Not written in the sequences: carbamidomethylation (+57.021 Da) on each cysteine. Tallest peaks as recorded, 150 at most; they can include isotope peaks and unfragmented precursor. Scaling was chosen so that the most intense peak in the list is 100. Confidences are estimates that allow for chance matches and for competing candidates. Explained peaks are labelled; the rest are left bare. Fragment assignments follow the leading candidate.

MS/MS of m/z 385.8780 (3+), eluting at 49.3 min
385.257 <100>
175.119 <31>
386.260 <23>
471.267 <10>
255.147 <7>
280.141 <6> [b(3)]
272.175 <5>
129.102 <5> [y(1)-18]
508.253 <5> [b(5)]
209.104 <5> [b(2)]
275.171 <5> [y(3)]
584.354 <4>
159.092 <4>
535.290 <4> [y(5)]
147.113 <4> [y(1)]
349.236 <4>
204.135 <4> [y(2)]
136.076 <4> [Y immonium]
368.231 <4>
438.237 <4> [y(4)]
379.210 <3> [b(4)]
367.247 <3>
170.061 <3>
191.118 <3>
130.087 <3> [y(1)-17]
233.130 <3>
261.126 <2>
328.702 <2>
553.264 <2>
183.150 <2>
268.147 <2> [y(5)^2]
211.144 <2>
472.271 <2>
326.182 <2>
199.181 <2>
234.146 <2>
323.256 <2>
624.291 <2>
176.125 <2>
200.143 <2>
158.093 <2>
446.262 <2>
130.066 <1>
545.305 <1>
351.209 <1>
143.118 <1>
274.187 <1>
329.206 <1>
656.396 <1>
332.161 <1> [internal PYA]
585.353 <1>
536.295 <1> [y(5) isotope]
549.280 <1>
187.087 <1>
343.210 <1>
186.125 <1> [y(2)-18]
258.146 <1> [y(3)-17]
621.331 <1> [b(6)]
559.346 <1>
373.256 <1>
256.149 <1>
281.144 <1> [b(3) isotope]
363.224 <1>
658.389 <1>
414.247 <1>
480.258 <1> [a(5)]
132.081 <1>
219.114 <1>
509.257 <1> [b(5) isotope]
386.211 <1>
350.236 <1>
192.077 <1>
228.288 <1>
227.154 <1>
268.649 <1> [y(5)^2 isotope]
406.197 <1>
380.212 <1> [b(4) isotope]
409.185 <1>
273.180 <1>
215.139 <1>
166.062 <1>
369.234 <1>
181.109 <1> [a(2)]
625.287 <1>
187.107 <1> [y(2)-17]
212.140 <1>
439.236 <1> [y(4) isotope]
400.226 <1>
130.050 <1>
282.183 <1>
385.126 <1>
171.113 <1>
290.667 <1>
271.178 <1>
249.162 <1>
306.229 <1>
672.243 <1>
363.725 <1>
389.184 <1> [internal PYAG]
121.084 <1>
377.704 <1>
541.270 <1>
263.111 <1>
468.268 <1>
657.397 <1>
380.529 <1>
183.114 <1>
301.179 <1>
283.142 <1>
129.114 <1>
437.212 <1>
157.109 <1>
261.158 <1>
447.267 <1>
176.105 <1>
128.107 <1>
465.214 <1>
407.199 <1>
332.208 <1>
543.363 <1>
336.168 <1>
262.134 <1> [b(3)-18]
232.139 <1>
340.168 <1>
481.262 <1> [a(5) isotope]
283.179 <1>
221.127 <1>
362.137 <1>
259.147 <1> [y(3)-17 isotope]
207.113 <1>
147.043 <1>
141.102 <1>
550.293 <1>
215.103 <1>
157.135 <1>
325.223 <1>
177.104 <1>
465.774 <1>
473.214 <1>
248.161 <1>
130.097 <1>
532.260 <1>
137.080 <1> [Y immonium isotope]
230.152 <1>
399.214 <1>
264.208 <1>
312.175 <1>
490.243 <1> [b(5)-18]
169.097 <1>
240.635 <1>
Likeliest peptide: AHAVELPYAGK, 0.99
Chemical formula: C53H82N14O15
Theoretical neutral mass: 1154.6084 Da
Intensity explained: 19%
Bond coverage: 9 of 10
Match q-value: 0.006
Neutral mass: 1154.612 Da
Stretches of unproven order: A1-H2

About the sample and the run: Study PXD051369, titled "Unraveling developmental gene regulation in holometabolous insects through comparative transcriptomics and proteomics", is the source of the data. Organism(s): Bombyx mori. The sample: material: whole animal; time: pupa, day 3 post-pupation; stage: pupa. Proteolysis was carried out with trypsin. Instrument and fragmentation method: Orbitrap Exploris 480, HCD.